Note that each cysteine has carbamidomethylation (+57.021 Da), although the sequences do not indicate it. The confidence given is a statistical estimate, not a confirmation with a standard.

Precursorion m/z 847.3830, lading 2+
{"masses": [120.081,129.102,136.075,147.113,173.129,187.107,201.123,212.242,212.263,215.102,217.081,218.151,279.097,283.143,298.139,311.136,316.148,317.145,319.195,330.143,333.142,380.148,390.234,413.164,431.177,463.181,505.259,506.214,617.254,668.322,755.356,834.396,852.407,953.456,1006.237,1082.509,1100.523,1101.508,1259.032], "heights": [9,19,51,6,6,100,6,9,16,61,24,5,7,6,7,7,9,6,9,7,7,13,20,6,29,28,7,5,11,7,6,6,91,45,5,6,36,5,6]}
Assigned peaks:
m/z 147.113: y1
m/z 218.151: y2
m/z 319.195: y3
m/z 390.234: y4
m/z 505.259: y5
m/z 668.322: y6
m/z 755.356: y7
m/z 852.407: y8
m/z 953.456: y9
m/z 1100.523: y10
m/z 215.102: b2
m/z 316.148: b3
m/z 431.177: b4
m/z 129.102: y1-H2O
m/z 201.123: y2-NH3
m/z 834.396: y8-H2O
m/z 1082.509: y10-H2O
m/z 298.139: b3-H2O
m/z 413.164: b4-H2O
m/z 187.107: a2
m/z 217.081: int(TD)
m/z 279.097: int(DY)
m/z 283.143: int(YF-CO)
m/z 311.136: int(YF)
m/z 463.181: int(PSYD)
m/z 120.081: Imm-F
m/z 136.075: Imm-Y
Likeliest peptide: DVTDYFTPSYDATAK (confidence 0.99)
PTMs: none; Chemical formula: C76H108N16O28; Calculated mass: 1692.7519 Da; Cleavages seen: 13 of 14; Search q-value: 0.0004; Measured neutral mass: 1692.751 Da; Residues whose order the peaks leave open: D1-V2

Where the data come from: The sample: organism: human gut metagenome; material: feces. For digestion, trypsin was used. Acquired on Q Exactive HF.